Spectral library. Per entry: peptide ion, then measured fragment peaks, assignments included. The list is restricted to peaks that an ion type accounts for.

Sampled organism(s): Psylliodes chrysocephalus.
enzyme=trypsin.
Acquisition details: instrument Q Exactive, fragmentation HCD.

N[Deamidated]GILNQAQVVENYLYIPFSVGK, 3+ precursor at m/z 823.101
m/z 634.356, Int. 999 = y(6)
m/z 910.503, Int. 556 = y(8)
m/z 1023.585, Int. 263 = y(9)
m/z 939.488, Int. 255 = b(9)
m/z 747.442, Int. 253 = y(7)
m/z 286.139, Int. 151 = b(3)
m/z 840.421, Int. 143 = b(8)
m/z 390.235, Int. 137 = y(4)
m/z 228.135, Int. 128 = internal LN
m/z 1038.563, Int. 117 = b(10)
m/z 277.155, Int. 102 = internal YL
m/z 200.139, Int. 100 = internal LN-CO
m/z 641.327, Int. 95 = b(6)
m/z 249.160, Int. 93 = internal YL-CO
m/z 204.134, Int. 91 = y(2)
m/z 244.092, Int. 91 = internal EN
m/z 1281.641, Int. 88 = b(12)
m/z 922.465, Int. 82 = b(9)-NH3
m/z 226.082, Int. 78 = internal EN-H2O
m/z 712.361, Int. 76 = b(7)
m/z 314.149, Int. 76 = internal PFS-H2O
m/z 303.202, Int. 74 = y(3)
m/z 332.160, Int. 73 = internal PFS
m/z 1186.651, Int. 73 = y(10)
m/z 399.224, Int. 68 = b(4)
m/z 343.162, Int. 67 = internal VEN
m/z 624.299, Int. 64 = b(6)-NH3
m/z 258.145, Int. 64 = a(3)
m/z 496.239, Int. 56 = b(5)-NH3
m/z 1167.611, Int. 56 = b(11)
Chance of being right: 95%